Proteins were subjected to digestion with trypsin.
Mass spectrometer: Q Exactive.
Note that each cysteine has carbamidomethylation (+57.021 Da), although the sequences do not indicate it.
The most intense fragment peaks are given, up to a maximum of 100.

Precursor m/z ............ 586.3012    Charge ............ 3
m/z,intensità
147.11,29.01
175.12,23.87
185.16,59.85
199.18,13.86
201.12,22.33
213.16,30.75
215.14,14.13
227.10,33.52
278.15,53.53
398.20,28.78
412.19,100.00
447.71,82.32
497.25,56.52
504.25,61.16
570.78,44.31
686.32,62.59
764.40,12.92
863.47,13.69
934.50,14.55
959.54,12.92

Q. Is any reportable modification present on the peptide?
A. No.

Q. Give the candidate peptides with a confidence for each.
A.
- ERWDVHAVFLPEMK	confident

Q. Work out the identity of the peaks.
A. 147.11 y1 | 278.15 y2 | 504.25 y4 | 764.40 y6 | 863.47 y7 | 934.50 y8 | 686.32 b5 | 412.19 b6^2 | 447.71 b7^2 | 497.25 b8^2 | 570.78 b9^2 | 227.10 int(PE)

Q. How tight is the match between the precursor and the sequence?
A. That is an error of +2.9 ppm, since the calculated m/z is 586.2995.

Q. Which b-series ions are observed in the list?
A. b5, b6, b7, b8 and b9.